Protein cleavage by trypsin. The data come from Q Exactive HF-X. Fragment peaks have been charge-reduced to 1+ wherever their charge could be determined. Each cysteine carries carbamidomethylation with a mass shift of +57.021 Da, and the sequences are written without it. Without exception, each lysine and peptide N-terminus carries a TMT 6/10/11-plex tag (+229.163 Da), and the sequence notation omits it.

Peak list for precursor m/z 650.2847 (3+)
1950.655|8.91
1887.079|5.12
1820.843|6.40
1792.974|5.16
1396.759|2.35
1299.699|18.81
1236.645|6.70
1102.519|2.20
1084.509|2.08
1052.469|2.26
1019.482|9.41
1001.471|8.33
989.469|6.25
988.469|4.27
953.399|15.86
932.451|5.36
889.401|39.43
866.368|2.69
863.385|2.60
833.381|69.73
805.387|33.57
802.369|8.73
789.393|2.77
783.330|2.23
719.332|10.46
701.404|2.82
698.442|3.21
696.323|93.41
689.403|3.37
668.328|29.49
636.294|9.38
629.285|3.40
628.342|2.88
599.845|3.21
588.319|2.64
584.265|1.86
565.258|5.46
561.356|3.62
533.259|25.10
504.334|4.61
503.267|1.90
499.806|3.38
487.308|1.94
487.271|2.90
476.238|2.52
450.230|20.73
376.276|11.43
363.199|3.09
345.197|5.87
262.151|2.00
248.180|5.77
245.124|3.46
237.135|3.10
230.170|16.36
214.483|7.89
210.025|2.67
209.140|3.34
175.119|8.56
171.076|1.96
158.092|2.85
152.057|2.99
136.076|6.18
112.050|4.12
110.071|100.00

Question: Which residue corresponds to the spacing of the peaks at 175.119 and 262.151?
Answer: The residue mass of serine (S) is 87.032, which matches the gap of 87.032.

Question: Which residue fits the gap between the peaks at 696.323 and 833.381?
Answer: The interval measures 137.058 and matches histidine (H), residue mass 137.059.

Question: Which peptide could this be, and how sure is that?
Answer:
1) DMGYHVSM[Oxidation]M[Oxidation]ADSTSR	99%

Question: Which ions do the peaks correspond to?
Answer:
m/z 175.119: y1
m/z 262.151: y2
m/z 363.199: y3
m/z 450.230: y4
m/z 565.258: y5
m/z 636.294: y6
m/z 783.330: y7
m/z 345.197: b1
m/z 476.238: b2
m/z 533.259: b3
m/z 696.323: b4
m/z 833.381: b5
m/z 932.451: b6
m/z 1019.482: b7
m/z 158.092: y1-NH3
m/z 245.124: y2-NH3
m/z 719.332: y7-CH4SO
m/z 866.368: y8-CH4SO
m/z 953.399: y9-CH4SO
m/z 1052.469: y10-CH4SO
m/z 1001.471: b7-H2O
m/z 1102.519: b8-CH4SO
m/z 668.328: a4
m/z 805.387: a5
m/z 209.140: int(HV-CO)
m/z 237.135: int(HV)
m/z 110.071: immonium H
m/z 136.076: immonium Y
m/z 230.170: tag ion

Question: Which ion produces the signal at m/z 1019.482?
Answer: m/z 1019.482 is assigned as b7, that is, the first 7 residues (DMGYHVS), charge 1+.

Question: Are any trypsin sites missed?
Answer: It has none.

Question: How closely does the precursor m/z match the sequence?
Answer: From the calculated m/z, 650.2849, an error of -0.3 ppm follows.

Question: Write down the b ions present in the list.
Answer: b1, b2, b3, b4, b5, b6 and b7.